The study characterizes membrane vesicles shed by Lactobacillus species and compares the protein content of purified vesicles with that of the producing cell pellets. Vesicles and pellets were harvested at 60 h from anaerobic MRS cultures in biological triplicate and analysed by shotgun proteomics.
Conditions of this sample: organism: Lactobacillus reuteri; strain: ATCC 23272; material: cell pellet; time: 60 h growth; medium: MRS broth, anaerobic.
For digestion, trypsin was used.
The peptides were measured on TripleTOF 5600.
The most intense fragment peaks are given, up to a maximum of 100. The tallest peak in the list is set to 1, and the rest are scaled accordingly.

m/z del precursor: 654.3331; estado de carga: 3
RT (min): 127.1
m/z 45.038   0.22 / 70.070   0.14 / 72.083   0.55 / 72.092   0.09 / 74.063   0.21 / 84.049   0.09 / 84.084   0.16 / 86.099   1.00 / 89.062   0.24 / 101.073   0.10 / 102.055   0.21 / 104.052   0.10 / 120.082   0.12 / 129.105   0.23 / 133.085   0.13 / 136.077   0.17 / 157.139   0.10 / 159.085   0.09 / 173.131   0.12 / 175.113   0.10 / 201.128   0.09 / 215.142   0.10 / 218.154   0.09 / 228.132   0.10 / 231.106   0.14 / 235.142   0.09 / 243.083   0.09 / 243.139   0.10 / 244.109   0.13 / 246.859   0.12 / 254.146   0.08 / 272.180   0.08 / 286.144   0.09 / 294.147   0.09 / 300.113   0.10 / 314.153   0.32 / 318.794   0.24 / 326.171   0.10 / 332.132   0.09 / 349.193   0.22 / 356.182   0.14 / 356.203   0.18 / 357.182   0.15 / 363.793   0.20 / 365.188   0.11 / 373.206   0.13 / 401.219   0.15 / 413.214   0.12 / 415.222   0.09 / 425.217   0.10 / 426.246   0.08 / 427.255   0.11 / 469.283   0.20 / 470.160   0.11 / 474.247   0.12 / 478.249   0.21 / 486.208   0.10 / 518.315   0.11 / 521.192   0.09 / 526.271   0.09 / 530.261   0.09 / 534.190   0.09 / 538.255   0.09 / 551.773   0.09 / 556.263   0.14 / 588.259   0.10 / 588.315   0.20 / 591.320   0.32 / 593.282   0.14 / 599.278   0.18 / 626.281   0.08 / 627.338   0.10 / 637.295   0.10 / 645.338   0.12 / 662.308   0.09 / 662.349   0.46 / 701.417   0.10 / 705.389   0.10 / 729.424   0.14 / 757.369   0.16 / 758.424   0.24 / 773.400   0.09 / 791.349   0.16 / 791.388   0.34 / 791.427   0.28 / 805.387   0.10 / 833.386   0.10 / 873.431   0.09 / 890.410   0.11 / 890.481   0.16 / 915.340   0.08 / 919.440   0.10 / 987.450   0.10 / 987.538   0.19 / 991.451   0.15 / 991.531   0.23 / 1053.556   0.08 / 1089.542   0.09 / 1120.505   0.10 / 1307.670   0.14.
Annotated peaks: 72.083 is immonium V; 74.063 is y(1)^2; 84.084 is immonium K-NH3; 86.099 is immonium L/I; 101.073 is immonium Q; 102.055 is immonium E; 104.052 is immonium M; 129.105 is y(1)-H2O; 201.128 is y(2)-NH3; 218.154 is y(2); 228.132 is b(2); 231.106 is y(4)-NH3^2; 332.132 is internal-EMA; 349.193 is y(3); 356.203 is b(3); 413.214 is internal-NQIG; 469.283 is b(4); 478.249 is y(4); 551.773 is y(10)-H2O^2; 591.320 is y(5); 627.338 is b(6); 645.338 is y(6)-NH3; 662.349 is y(6); 773.400 is y(7)-H2O; 791.388 is y(7); 873.431 is y(8)-NH3; 890.481 is y(8); 991.531 is y(9); 1053.556 is b(10)-H2O
What it could be:
* LNQIGTLTETVEAIEMAK, 0.99
Theoretical neutral mass: 1960.0187 Da; Explained intensity: 40%; Backbone bonds with an ion: 13 of 17; From protein: Enolase (eno, A0A317GFU2); Residues whose order the peaks leave open: L1-N2, G5-T6, L7-E9